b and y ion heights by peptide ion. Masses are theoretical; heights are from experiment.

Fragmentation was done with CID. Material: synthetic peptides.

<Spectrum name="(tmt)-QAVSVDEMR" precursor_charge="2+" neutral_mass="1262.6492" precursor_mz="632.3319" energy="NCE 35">
<MZ>306.159 358.229 418.203 429.266 435.202 528.334 550.229 615.366 649.297 714.435 736.329 829.462 835.398 906.435 958.504 1089.545</MZ>
<int>75 18 3 16 68 26 2 13 2 11 14 100 12 28 82 12</int>
<assignment>"y2+" "b1+" "y7++" "b2+" "y3+" "b3+" "y4+" "b4+" "y5+" "b5+" "y6+" "b6+" "y7+" "y8+" "b7+" "b8+"</assignment>
</Spectrum>

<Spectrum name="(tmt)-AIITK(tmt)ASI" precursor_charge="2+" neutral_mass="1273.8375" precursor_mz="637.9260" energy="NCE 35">
<MZ>301.207 414.291 487.826 493.344 527.375 528.863 572.379 628.423 647.429 748.477 861.561 974.645 985.681 1056.718</MZ>
<int>50 58 2 76 40 88 100 78 16 59 68 56 2 1</int>
<assignment>"b1+" "b2+" "y7++" "b5++" "b3+" "b6++" "b7++" "b4+" "y4+" "y5+" "y6+" "y7+" "b5+" "b6+"</assignment>
</Spectrum>

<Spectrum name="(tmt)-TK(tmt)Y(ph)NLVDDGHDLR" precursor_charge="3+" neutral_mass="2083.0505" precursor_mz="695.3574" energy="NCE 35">
<MZ>270.648 288.203 344.742 403.230 414.186 466.256 520.262 523.278 540.289 577.283 579.820 597.310 629.354 686.868 712.337 744.381 772.892 827.364 841.421 877.427 898.935 926.433 931.505 955.477 1158.632 1257.701 1372.728</MZ>
<int>1 53 1 2 3 2 2 5 5 1 9 30 8 12 18 20 3 8 13 3 100 6 1 10 1 1 2</int>
<assignment>"y4++" "y2+" "b2++" "y3+" "y7++" "b3++" "y9++" "b4++" "y4+" "y10++" "b5++" "y5+" "b6++" "b7++" "y6+" "b8++" "b9++" "y7+" "b10++" "y12++" "b11++" "y8+" "b3+" "b12++" "b5+" "b6+" "b7+"</assignment>
</Spectrum>

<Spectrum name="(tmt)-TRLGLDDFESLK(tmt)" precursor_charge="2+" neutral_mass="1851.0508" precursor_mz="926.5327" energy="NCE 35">
<MZ>331.218 376.276 487.319 489.360 500.785 576.392 600.403 638.840 657.424 682.356 705.434 738.898 761.427 770.509 852.503 885.536 967.530 1000.562 1082.557 1147.631 1195.641 1252.662 1276.673 1363.706 1365.746 1476.790</MZ>
<int>2 18 5 6 2 28 2 2 1 3 4 2 3 5 90 100 81 81 5 3 2 6 20 3 9 9</int>
<assignment>"b1+" "y1+" "b2+" "y2+" "b7++" "y3+" "b3+" "b9++" "b4+" "b10++" "y4+" "b11++" "y11++" "b5+" "y5+" "b6+" "y6+" "b7+" "y7+" "b8+" "y8+" "y9+" "b9+" "b10+" "y10+" "b11+"</assignment>
</Spectrum>

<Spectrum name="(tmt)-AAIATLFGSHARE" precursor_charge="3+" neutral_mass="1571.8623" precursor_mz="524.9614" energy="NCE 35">
<MZ>256.632 300.148 301.207 304.162 328.659 372.244 375.199 402.193 485.328 509.259 512.258 544.778 556.366 599.290 599.843 601.320 635.361 636.838 656.311 657.413 713.412 770.497 803.379 916.464 917.566 974.587 1017.511 1061.619</MZ>
<int>8 5 1 4 12 6 15 46 15 37 22 1 22 27 18 4 6 10 100 96 19 42 60 9 8 2 1 2</int>
<assignment>"y4++" "y5++" "b1+" "y2+" "y6++" "b2+" "y3+" "y7++" "b3+" "y9++" "y4+" "y10++" "b4+" "y5+" "b10++" "y11++" "b11++" "y12++" "y6+" "b5+" "b12++" "b6+" "y7+" "y8+" "b7+" "b8+" "y9+" "b9+"</assignment>
</Spectrum>

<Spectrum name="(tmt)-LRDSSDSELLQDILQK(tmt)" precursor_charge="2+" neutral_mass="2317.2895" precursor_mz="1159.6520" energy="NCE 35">
<MZ>343.254 376.276 499.355 504.334 614.382 617.418 673.362 701.414 730.502 737.391 765.932 788.446 794.904 809.448 845.529 851.446 903.473 907.989 972.018 973.588 988.529 990.505 1086.672 1119.548 1199.756 1232.632 1328.799 1345.716 1415.831 1473.775 1530.858 1588.802 1617.890 1701.886 1704.922 1814.970 1819.949 1943.028</MZ>
<int>1 10 4 12 15 10 2 2 50 1 2 3 6 1 11 4 100 1 13 12 2 2 10 14 13 6 5 10 96 14 2 75 2 9 31 12 5 15</int>
<assignment>"b1+" "y1+" "b2+" "y2+" "b3+" "y3+" "b10++" "b4+" "y4+" "b11++" "y11++" "b5+" "b12++" "y12++" "y5+" "b13++" "b6+" "b14++" "b15++" "y6+" "y15++" "b7+" "y7+" "b8+" "y8+" "b9+" "y9+" "b10+" "y10+" "b11+" "y11+" "b12+" "y12+" "b13+" "y13+" "b14+" "y14+" "b15+"</assignment>
</Spectrum>

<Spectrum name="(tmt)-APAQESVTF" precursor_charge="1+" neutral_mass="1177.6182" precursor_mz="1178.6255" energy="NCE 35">
<MZ>398.260 469.297 597.356 710.336 726.398 813.430 878.425 912.499 1013.547</MZ>
<int>3 7 17 2 48 56 52 100 69</int>
<assignment>"b2+" "b3+" "b4+" "y6+" "b5+" "b6+" "y8+" "b7+" "b8+"</assignment>
</Spectrum>

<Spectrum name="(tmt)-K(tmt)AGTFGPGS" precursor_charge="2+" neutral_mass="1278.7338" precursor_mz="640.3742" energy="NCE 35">
<MZ>260.124 317.146 408.771 464.214 482.305 510.816 559.342 587.428 622.283 658.465 693.320 715.487 816.534 963.603 1020.624</MZ>
<int>12 6 22 4 49 100 16 78 19 5 4 5 15 18 30</int>
<assignment>"y3+" "y4+" "b4++" "y5+" "b5++" "b6++" "b7++" "b1+" "y7+" "b2+" "y8+" "b3+" "b4+" "b5+" "b6+"</assignment>
</Spectrum>

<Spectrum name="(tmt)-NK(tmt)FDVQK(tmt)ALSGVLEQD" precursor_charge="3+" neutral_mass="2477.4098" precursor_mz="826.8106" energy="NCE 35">
<MZ>262.103 351.239 424.773 482.287 504.230 531.821 595.850 603.298 644.869 660.320 701.471 708.898 747.352 758.433 774.479 809.998 815.946 860.436 866.540 910.056 931.473 938.567 963.566 988.101 1044.643 1062.635 1109.164 1190.693 1288.731 1515.858</MZ>
<int>3 2 3 53 3 6 8 5 3 10 2 3 10 2 21 29 3 3 56 39 3 35 10 100 76 3 87 3 2 5</int>
<assignment>"y2+" "b2++" "b3++" "b4++" "y4+" "b5++" "b6++" "y5+" "y10++" "y6+" "b2+" "y11++" "y7+" "y12++" "b7++" "b8++" "y13++" "y8+" "b9++" "b10++" "y9+" "b11++" "b4+" "b12++" "b13++" "b5+" "b14++" "b6+" "y10+" "y12+"</assignment>
</Spectrum>

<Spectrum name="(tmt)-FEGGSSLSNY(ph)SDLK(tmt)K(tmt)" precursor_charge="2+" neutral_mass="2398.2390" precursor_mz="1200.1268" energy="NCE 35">
<MZ>376.276 377.239 506.281 563.303 620.324 707.356 733.534 746.894 794.388 803.436 846.618 890.468 907.472 918.979 947.490 961.645 994.504 1012.011 1012.493 1048.677 1108.547 1291.706 1351.577 1405.749 1438.609 1492.781 1553.636 1605.865 1666.720 1692.897 1779.929 1836.951 1893.972</MZ>
<int>8 4 21 3 7 8 8 1 13 1 100 2 16 3 11 10 11 3 9 11 8 5 4 5 4 16 49 5 4 5 2 2 12</int>
<assignment>"y1+" "b1+" "b2+" "b3+" "b4+" "b5+" "y2+" "y8++" "b6+" "y9++" "y3+" "y11++" "b7+" "y12++" "y13++" "y4+" "b8+" "y14++" "b14++" "y5+" "b9+" "y6+" "b10+" "y7+" "b11+" "y8+" "b12+" "y9+" "b13+" "y10+" "y11+" "y12+" "y13+"</assignment>
</Spectrum>